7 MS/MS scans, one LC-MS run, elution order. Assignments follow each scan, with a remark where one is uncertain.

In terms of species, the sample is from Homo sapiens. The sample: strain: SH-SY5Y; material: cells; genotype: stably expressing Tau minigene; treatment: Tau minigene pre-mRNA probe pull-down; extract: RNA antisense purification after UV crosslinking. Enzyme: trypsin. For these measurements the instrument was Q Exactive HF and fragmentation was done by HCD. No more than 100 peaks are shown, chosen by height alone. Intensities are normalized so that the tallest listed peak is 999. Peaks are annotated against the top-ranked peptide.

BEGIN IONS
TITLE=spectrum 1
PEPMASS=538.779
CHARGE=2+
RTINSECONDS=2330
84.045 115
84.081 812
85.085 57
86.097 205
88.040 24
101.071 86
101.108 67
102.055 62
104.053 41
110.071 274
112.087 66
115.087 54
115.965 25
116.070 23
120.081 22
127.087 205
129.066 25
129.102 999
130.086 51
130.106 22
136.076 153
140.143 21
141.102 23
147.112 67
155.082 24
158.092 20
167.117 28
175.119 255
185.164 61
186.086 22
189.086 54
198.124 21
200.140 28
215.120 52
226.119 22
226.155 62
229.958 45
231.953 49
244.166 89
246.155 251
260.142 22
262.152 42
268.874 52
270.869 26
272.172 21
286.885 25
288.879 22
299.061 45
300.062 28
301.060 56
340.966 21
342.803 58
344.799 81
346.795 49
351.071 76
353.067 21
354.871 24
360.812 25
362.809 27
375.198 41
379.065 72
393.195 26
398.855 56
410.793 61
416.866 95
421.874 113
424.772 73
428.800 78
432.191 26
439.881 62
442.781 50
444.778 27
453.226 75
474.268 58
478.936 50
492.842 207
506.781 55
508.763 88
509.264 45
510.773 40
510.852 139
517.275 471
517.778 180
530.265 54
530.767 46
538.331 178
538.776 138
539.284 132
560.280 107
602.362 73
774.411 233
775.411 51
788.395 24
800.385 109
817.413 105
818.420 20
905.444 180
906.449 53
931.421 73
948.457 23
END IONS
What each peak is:
84.045 → E-H2O immonium
84.081 → K-NH3 immonium
85.085 → K-NH3 immonium isotope
88.040 → D immonium
101.108 → a(1)
102.055 → E immonium
104.053 → M immonium
112.087 → R-NH3 immonium
158.092 → y(1)-NH3
175.119 → y(1)
246.155 → y(2)
260.142 → b(2)
375.198 → y(3)
432.191 → b(4)
474.268 → y(4)
530.265 → precursor-NH3++
530.767 → precursor-NH3++ isotope
538.776 → precursor++
800.385 → y(7)-NH3
817.413 → y(7)
818.420 → y(7) isotope
931.421 → y(8)-NH3
948.457 → y(8)
Candidates:
  KMGDK(carb)VEAR 35%

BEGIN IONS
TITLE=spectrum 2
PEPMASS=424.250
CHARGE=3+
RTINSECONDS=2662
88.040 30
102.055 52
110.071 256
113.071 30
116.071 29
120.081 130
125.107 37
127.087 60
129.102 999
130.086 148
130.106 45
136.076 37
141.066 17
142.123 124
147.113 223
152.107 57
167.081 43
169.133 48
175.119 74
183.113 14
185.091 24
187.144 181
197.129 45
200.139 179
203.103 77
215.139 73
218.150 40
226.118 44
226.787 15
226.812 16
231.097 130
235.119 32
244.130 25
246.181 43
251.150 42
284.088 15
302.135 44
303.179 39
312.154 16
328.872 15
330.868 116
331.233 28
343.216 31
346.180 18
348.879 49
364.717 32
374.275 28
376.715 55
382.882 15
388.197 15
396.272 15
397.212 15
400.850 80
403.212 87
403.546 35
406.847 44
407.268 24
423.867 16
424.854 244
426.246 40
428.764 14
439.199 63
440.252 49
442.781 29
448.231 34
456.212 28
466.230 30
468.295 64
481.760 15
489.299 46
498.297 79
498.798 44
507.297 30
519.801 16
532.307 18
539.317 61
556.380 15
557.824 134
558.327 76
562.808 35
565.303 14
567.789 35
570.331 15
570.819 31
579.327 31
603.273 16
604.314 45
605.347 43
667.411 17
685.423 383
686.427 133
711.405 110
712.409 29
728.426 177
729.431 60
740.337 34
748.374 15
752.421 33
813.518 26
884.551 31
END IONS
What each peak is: -
Candidates: none found

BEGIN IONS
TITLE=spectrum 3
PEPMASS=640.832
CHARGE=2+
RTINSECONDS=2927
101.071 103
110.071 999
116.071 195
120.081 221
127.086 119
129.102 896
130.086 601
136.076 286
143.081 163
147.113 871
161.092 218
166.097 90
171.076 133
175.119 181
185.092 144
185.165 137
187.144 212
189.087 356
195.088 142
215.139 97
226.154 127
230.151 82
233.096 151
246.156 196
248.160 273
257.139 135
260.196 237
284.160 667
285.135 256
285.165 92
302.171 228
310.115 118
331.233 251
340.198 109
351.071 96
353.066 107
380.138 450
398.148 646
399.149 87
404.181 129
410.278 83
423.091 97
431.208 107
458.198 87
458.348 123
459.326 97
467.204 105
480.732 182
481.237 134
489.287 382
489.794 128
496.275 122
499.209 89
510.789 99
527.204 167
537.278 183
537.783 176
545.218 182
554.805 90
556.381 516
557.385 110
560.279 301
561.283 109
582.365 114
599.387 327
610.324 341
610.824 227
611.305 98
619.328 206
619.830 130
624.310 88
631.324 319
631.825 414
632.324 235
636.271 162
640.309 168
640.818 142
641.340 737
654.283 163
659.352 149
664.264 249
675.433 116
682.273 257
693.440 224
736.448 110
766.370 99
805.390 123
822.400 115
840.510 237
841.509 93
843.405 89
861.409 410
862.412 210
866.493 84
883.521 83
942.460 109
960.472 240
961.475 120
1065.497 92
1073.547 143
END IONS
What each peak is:
110.071 → H immonium
120.081 → F immonium
129.102 → y(1)-H2O
130.086 → y(1)-NH3
147.113 → y(1)
233.096 → a(2)
260.196 → y(2)
331.233 → y(3)
340.198 → int PK(carb)A
380.138 → b(3)-H2O
398.148 → b(3)
399.149 → b(3) isotope
467.204 → b(7)-NH3++
510.789 → y(8)++
527.204 → b(4)-H2O
545.218 → b(4)
582.365 → y(5)-NH3
599.387 → y(5)
631.825 → precursor-H2O++
632.324 → precursor-H2O++ isotope
654.283 → a(5)
664.264 → b(5)-H2O
682.273 → b(5)
736.448 → y(6)
866.493 → y(7)-NH3
883.521 → y(7)
Candidates:
  EMHFHPK(carb)ALK 80%

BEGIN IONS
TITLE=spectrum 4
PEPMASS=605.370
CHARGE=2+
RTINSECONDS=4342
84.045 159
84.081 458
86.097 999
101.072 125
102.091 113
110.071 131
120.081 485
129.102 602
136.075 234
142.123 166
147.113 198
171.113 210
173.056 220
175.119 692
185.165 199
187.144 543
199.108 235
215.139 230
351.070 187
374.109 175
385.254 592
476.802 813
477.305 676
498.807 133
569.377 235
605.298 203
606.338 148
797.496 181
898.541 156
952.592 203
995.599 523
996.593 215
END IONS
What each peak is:
86.097 → L/I immonium
171.113 → int TP-CO
175.119 → y(1)
187.144 → a(2)
199.108 → int TP
215.139 → b(2)
385.254 → y(3)
569.377 → y(5)
797.496 → y(7)
898.541 → y(8)
995.599 → y(9)
Candidates:
  LTPTGK(carb)AIPIR 90%
Formula: C54H96N16O15
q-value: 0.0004
Organism: Homo sapiens

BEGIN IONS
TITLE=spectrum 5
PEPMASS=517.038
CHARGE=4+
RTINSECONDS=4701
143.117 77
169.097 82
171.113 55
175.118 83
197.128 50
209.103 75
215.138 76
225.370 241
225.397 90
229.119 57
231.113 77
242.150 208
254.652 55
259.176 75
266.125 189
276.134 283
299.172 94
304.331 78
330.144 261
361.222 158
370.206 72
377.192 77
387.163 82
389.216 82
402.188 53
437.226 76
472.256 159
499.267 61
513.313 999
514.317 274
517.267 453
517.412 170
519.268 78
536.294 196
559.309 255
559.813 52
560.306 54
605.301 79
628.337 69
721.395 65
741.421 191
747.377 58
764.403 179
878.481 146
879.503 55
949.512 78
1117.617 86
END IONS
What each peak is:
169.097 → int AP
175.118 → y(1)
209.103 → int AH
229.119 → int VE
242.150 → int QL
266.125 → b(2)
377.192 → int PAAH
437.226 → b(3)
513.313 → y(4)
514.317 → y(4) isotope
519.268 → b(4)-NH3
536.294 → b(4)
559.309 → y(10)++
559.813 → y(10)++ isotope
605.301 → int PAAHLD
628.337 → y(5)
741.421 → y(6)
747.377 → b(6)-NH3
764.403 → b(6)
878.481 → y(7)
949.512 → y(8)
1117.617 → y(10)
Candidates:
  HQK(carb)VVEIAPAAHLDPQLR 90%
Formula: C91H149N29O26
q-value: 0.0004
Organism: Homo sapiens

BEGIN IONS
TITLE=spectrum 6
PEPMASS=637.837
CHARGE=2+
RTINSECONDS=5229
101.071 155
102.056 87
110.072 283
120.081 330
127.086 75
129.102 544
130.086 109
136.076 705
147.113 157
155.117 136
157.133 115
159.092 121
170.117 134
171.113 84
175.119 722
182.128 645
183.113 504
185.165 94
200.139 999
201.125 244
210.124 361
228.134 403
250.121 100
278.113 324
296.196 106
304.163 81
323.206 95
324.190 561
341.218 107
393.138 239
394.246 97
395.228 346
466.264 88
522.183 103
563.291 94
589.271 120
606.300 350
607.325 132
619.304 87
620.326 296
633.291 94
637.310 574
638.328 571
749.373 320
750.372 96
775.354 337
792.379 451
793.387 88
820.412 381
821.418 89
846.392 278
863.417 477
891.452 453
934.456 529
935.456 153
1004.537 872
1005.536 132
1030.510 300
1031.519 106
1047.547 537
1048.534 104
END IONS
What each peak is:
101.071 → a(1)
102.056 → E immonium
159.092 → W immonium
175.119 → y(1)
200.139 → a(2)
210.124 → b(2)-H2O
228.134 → b(2)
304.163 → y(2)
323.206 → b(3)-H2O
324.190 → b(3)-NH3
341.218 → b(3)
394.246 → b(4)-H2O
395.228 → b(4)-NH3
466.264 → b(5)-NH3
589.271 → y(4)-NH3
606.300 → y(4)
775.354 → y(5)-NH3
792.379 → y(5)
793.387 → y(5) isotope
846.392 → y(6)-NH3
863.417 → y(6)
934.456 → y(7)
935.456 → y(7) isotope
1030.510 → y(8)-NH3
1031.519 → y(8)-NH3 isotope
1047.547 → y(8)
Candidates:
  QVLAAWMK(carb)ER 85%
Formula: C56H91N17O15S
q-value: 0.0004
Organism: Homo sapiens

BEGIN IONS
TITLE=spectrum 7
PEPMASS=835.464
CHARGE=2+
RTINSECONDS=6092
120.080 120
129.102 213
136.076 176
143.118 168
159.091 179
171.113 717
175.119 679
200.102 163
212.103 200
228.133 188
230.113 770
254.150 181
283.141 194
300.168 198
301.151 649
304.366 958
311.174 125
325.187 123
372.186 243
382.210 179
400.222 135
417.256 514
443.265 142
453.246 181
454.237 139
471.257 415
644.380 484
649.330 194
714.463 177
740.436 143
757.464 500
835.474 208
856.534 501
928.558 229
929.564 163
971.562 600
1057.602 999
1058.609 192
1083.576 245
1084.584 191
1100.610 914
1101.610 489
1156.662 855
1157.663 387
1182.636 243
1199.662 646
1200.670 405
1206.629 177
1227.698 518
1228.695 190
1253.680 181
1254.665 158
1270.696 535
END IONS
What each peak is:
143.118 → a(2)
171.113 → b(2)
175.119 → y(1)
200.102 → int QA
212.103 → int TQ-H2O
228.133 → int LN
230.113 → int TQ
254.150 → b(3)-H2O
283.141 → int ATQ-H2O
301.151 → int ATQ
372.186 → int ATQA
382.210 → b(4)-H2O
400.222 → b(4)
417.256 → y(3)
453.246 → b(5)-H2O
454.237 → b(5)-NH3
471.257 → b(5)
644.380 → y(5)
740.436 → y(6)-NH3
757.464 → y(6)
856.534 → y(7)
971.562 → y(8)
1083.576 → y(9)-NH3
1084.584 → y(9)-NH3 isotope
1100.610 → y(9)
1101.610 → y(9) isotope
1182.636 → y(10)-NH3
1199.662 → y(10)
1200.670 → y(10) isotope
1253.680 → b(12)
1270.696 → y(11)
Candidates:
  VATQAVEDVLNIAK(carb)R 90%
Formula: C71H124N22O24
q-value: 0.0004
Organism: Homo sapiens